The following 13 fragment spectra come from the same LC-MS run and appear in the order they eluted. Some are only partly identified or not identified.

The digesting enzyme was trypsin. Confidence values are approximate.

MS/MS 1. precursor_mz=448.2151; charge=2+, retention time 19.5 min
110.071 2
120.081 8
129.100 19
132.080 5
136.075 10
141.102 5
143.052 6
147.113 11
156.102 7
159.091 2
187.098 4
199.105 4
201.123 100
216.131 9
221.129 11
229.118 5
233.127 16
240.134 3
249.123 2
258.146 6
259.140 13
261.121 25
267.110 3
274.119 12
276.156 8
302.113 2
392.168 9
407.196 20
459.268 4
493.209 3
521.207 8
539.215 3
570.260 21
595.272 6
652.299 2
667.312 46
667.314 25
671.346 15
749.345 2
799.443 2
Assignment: DIPYMEK
Conf.: 85%
Could also be: anything else, probability 15%
Labelled peaks: 147.113 (y1); 276.156 (y2); 407.196 (y3); 570.260 (y4); 667.312 (y5); 229.118 (b2); 258.146 (y2-H2O); 201.123 (a2); 233.127 (int. PY-CO); 261.121 (int. PY); 521.207 (int. PYME); 136.075 (Y immonium)

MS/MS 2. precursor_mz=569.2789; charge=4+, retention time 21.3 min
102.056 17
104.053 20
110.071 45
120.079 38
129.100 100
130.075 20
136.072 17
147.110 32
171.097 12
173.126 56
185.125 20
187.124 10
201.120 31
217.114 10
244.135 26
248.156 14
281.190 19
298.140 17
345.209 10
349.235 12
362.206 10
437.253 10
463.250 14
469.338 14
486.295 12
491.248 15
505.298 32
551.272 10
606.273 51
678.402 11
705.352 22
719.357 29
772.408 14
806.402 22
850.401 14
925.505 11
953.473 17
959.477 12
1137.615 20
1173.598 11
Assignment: no peptide assigned

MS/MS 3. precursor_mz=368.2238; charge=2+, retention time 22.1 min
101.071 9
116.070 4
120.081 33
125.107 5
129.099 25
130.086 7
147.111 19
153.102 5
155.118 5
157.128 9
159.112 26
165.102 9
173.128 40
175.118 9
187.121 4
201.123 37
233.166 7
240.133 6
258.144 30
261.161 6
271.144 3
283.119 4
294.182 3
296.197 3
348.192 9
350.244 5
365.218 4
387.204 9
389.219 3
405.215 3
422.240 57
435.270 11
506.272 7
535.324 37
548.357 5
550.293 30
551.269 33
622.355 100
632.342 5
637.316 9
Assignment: SLLGAFK
Conf.: 90%
Labelled peaks: 147.111 (y1); 294.182 (y2); 365.218 (y3); 422.240 (y4); 535.324 (y5); 201.123 (b2); 130.086 (y1-NH3); 348.192 (y3-NH3); 405.215 (y4-NH3); 296.197 (b3-H2O); 173.128 (a2); 389.219 (int. LGAF); 120.081 (F immonium)

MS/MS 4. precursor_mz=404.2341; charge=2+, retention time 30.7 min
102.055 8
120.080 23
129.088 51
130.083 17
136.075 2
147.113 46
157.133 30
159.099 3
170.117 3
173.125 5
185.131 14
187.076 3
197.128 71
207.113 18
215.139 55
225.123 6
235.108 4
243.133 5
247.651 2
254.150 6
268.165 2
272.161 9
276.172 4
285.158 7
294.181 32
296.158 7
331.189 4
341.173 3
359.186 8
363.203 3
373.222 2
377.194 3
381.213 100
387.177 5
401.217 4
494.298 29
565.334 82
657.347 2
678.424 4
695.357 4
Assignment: EIAISFK
Conf.: 95%
Labelled peaks: 147.113 (y1); 294.181 (y2); 381.213 (y3); 494.298 (y4); 247.651 (y4++); 565.334 (y5); 678.424 (y6); 243.133 (b2); 276.172 (y2-H2O); 363.203 (y3-H2O); 225.123 (b2-H2O); 296.158 (b3-H2O); 102.055 (a1); 215.139 (a2); 207.113 (int. SF-CO); 235.108 (int. SF); 254.150 (int. AIS-H2O); 272.161 (int. AIS); 120.080 (F immonium)

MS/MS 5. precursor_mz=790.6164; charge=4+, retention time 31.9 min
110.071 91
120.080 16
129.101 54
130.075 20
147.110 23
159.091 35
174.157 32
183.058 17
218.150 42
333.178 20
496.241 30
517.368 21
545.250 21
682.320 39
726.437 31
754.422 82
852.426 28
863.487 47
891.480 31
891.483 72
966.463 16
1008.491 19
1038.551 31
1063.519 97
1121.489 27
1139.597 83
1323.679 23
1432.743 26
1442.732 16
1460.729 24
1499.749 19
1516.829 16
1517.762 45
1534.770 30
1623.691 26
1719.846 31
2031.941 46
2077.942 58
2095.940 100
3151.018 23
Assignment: not identified

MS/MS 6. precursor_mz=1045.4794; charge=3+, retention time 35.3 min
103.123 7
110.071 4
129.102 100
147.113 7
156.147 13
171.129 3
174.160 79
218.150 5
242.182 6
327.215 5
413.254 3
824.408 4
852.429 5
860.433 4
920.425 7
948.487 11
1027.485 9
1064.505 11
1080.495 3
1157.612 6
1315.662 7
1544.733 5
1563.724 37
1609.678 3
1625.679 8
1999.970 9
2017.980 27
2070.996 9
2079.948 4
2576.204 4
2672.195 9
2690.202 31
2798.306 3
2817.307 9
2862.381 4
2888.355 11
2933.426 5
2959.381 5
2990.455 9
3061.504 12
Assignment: not identified

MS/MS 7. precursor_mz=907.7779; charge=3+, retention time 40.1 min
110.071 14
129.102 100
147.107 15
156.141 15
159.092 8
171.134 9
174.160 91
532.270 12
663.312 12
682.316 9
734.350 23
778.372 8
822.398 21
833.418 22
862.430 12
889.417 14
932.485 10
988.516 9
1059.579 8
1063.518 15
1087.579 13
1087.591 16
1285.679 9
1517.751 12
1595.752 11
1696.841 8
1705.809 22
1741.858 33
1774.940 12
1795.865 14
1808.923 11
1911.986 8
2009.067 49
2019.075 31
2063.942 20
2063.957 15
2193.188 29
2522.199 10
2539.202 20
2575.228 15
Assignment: none found

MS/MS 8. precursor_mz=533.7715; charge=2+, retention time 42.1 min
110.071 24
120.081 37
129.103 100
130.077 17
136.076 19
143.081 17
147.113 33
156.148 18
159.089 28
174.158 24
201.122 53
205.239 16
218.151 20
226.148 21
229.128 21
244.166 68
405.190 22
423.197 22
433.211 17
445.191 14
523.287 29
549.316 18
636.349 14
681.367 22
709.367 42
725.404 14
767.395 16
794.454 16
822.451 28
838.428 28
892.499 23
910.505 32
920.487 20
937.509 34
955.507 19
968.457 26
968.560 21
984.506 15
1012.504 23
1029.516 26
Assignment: DLASITGFDK
Conf.: 50%
Could also be: anything else, probability 50%
Labelled peaks: 147.113 (y1); 767.395 (y7); 838.428 (y8); 129.103 (y1-H2O); 201.122 (a2); 120.081 (F immonium)

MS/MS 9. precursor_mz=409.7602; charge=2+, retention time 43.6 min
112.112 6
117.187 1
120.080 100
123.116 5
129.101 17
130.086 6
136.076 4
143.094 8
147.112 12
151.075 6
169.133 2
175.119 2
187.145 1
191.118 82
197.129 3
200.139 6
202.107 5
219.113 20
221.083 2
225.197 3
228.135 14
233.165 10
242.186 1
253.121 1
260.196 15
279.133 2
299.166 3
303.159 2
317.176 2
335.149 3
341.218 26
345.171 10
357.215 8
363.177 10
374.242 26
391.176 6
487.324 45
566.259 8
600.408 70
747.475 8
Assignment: AFILNLK
Conf.: 95%
Labelled peaks: 147.112 (y1); 260.196 (y2); 374.242 (y3); 487.324 (y4); 600.408 (y5); 747.475 (y6); 219.113 (b2); 129.101 (y1-H2O); 130.086 (y1-NH3); 242.186 (y2-H2O); 357.215 (y3-NH3); 191.118 (a2); 200.139 (int. LN-CO); 228.135 (int. LN); 341.218 (int. ILN); 120.080 (F immonium)

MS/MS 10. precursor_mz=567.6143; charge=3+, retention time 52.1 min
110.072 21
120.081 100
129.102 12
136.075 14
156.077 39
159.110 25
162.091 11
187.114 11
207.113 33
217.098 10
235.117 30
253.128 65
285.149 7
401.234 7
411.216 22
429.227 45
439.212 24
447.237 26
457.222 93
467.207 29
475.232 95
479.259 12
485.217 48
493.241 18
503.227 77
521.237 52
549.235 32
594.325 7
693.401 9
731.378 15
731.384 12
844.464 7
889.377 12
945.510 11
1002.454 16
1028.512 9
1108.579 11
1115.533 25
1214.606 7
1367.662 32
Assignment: unidentified

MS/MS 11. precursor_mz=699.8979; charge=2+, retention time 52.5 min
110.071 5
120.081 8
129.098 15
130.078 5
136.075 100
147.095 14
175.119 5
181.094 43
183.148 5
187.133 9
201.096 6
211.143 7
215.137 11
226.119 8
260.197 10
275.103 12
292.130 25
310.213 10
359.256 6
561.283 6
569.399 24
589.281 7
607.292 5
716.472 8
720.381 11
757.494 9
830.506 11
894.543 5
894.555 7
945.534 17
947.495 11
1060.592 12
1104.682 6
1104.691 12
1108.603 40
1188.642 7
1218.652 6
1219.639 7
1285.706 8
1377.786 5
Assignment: IPQINIGINGFGR
Conf.: 90%
Labelled peaks: 175.119 (y1); 720.381 (y7); 947.495 (y9); 1060.592 (y10); 1188.642 (y11); 1285.706 (y12); 211.143 (b2); 183.148 (a2); 120.081 (F immonium)

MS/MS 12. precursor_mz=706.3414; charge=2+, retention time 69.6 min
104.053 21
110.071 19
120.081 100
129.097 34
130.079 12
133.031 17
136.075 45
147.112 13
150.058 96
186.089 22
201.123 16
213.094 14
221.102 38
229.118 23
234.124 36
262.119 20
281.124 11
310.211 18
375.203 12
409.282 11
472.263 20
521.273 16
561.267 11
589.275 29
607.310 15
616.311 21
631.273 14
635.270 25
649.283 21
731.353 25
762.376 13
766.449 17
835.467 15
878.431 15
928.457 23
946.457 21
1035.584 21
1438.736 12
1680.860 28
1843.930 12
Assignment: no peptide assigned

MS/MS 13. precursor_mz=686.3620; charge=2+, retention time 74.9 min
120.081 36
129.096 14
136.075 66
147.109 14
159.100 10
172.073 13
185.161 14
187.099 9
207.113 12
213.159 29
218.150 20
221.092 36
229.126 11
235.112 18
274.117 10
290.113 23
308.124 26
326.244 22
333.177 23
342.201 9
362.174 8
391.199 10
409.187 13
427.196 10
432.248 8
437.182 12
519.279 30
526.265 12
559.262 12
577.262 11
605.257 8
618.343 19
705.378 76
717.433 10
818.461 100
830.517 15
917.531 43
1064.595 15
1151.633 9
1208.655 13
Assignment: no confident match